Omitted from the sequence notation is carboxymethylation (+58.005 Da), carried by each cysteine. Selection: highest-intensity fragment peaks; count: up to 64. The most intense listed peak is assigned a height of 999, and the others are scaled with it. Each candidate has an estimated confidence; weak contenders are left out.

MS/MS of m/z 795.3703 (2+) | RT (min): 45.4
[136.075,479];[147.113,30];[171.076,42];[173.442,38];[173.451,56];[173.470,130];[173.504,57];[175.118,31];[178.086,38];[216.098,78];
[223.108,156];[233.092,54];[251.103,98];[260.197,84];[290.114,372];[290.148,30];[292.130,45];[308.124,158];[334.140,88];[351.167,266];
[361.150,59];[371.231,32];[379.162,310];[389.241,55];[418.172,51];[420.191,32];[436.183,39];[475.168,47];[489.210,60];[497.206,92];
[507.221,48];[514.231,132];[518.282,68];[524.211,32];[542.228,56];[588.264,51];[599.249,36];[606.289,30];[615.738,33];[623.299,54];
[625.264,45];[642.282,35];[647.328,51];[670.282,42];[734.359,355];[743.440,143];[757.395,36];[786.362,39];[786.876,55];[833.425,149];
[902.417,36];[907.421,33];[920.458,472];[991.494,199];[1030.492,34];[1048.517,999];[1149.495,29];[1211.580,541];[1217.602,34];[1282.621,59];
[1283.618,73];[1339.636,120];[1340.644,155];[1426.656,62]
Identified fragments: 147.113 y(1) +K; 260.197 y(2) +L; 389.241 y(3) +E; 518.282 y(4) +E; 647.328 y(5) +E; 734.359 y(6) +S; 833.425 y(7) +V; 920.458 y(8) +S; 991.494 y(9) +A; 1048.517 y(10) +G; 1211.580 y(11) +Y; 606.289 y(11)(2+); 1282.621 y(12) +A; 1339.636 y(13) +G; 1426.656 y(14) +S; 251.103 b(2) +YS; 308.124 b(3) +G; 379.162 b(4) +A; 542.228 b(5) +Y; 599.249 b(6) +G; 670.282 b(7) +A; 371.231 y(3)-18; 233.092 b(2)-18; 290.114 b(3)-18; 361.150 b(4)-18; 524.211 b(5)-18; 223.108 a(2); 351.167 a(4); 514.231 a(5); 786.362 precursor-18(2+); 216.098 internal SGA; 292.130 internal GAY; 475.168 internal SEEE; 136.075 immonium Y; 1283.618 y(12)+i; 1340.644 y(13)+i
Shortlist:
1) YSGAYGASVSEEELK, very strong
Molecular formula: C69H104N16O27
Precursor error: +0.2 ppm
Cleavages seen: 14 of 14
Stretches of unproven order: none

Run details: The sample was prepared from Sus scrofa. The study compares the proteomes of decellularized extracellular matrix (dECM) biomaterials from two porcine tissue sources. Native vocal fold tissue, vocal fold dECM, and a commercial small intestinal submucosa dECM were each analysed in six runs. The sample: material: vocal fold; treatment: decellularized. Protein digestion was performed with trypsin. The instrument was Orbitrap Fusion.